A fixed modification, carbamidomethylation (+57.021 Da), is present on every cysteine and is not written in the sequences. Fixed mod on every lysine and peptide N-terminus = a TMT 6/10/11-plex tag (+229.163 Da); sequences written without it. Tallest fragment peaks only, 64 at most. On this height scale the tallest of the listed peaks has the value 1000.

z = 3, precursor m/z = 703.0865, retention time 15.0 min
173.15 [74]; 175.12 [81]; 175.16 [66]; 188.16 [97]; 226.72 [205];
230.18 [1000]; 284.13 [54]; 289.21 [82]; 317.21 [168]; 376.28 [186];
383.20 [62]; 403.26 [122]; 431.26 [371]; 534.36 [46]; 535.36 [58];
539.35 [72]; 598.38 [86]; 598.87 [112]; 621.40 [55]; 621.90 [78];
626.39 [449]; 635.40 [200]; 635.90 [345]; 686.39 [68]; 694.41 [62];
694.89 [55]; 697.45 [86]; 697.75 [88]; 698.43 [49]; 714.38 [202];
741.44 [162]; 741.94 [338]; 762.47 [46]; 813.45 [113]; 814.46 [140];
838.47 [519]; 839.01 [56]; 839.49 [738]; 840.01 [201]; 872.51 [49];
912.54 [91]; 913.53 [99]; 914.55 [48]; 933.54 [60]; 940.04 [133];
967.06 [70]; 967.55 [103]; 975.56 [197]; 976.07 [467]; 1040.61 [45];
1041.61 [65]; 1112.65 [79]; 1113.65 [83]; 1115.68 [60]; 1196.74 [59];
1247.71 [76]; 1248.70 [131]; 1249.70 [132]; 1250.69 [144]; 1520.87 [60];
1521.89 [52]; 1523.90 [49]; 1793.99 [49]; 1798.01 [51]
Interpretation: SNPGEVVKPDSYK - 99%
Modifications: only the fixed ones
Chemical formula: C86[13C]12H158N19[15N]3O28
Intensity explained: 44%
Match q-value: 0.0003
Residues the ladder does not order: P3-E5, P9-D10
Annotation:
230.18	intact tag
284.13	internal-PGE
289.21	a(1)
317.21	b(1)
376.28	y(1)
383.20	internal-PGEV
403.26	a(2)
431.26	b(2)
539.35	y(2)
598.38	y(6)^2
598.87	y(6)^2 M+1
626.39	y(3)
635.40	b(8)^2
686.39	a(5)
697.45	y(8)^2
714.38	b(5)
741.44	b(10)^2
813.45	b(6)
838.47	y(5)
839.01	y(11)^2

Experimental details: Species of origin: Arabidopsis thaliana. The protease here was trypsin. Instrument and fragmentation method: Q Exactive, HCD.